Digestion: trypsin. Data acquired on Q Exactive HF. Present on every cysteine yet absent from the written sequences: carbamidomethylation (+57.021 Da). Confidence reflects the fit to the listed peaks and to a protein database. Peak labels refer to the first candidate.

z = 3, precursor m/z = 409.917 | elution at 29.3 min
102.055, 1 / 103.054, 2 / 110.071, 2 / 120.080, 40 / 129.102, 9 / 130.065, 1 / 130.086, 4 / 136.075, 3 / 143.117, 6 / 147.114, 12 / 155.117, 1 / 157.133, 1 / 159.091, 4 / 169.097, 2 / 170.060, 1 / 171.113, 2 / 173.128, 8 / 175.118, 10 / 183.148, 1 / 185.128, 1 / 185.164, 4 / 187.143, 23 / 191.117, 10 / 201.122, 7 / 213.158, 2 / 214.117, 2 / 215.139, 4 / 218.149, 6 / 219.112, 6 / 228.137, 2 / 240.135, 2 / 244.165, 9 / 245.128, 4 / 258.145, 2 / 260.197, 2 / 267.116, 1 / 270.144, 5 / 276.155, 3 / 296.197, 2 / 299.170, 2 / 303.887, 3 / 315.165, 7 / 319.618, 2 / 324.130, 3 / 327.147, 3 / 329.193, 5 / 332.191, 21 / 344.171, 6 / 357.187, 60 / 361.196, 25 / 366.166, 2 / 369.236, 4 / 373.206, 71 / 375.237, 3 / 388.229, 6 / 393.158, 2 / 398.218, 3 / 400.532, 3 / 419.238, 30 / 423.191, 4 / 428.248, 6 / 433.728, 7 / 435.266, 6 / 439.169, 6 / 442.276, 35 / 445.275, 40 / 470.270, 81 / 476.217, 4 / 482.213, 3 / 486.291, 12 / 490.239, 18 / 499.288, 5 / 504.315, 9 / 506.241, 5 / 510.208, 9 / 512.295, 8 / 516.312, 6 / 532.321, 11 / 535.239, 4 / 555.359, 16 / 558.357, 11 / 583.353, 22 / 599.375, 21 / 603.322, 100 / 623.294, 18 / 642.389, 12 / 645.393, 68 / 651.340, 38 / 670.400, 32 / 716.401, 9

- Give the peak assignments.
  102.055 Imm-E, 129.102 y1-H2O, 130.086 y1-NH3, 147.114 y1, 201.122 y2-NH3, 218.149 y2, 299.170 INA internal, 315.165 y3-NH3, 329.193 a3, 332.191 y3, 357.187 b3, 428.248 y4-NH3, 442.276 a4, 445.275 y4, 470.270 b4, 555.359 a5, 558.357 y5, 583.353 b5, 645.393 y6

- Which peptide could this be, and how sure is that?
  RAELLSIINAK
Match confidence: very strong, 99%

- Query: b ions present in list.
  b3, b4 and b5.